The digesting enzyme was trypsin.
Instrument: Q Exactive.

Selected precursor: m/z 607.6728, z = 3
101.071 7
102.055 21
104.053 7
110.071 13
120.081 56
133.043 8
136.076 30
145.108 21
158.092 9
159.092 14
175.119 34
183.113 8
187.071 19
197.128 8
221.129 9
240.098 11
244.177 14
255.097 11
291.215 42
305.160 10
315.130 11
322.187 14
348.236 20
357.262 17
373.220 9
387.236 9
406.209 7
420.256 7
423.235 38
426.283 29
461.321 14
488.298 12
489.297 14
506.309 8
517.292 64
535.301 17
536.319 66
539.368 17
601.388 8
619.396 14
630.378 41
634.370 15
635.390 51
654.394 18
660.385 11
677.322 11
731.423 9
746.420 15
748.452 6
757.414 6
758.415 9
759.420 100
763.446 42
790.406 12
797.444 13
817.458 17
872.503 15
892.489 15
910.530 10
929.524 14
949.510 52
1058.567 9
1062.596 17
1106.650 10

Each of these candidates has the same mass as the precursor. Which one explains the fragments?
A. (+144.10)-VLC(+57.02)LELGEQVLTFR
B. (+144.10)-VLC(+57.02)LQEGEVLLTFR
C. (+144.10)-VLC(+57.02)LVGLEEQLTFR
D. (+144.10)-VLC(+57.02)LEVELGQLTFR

A

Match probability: 0.99
Peak labels: y1 = 175.119; y2 = 322.187; y3 = 423.235; y4 = 536.319; y5 = 635.390; y6 = 763.446; y7 = 892.489; y8 = 949.510; y9 = 1062.596; b1 = 244.177; b2 = 357.262; b3 = 517.292; b4 = 630.378; b5 = 759.420; b6 = 872.503; b7 = 929.524; b8 = 1058.567; y1-NH3 = 158.092; y2-NH3 = 305.160; y3-NH3 = 406.209; y6-NH3 = 746.420; y6-H2O++ = 373.220; a3 = 489.297; a5 = 731.423; GE internal = 187.071; GEQ internal = 315.130; immonium Q = 101.071; immonium E = 102.055; immonium F = 120.081; immonium C(cam) = 133.043; cleaved tag = 145.108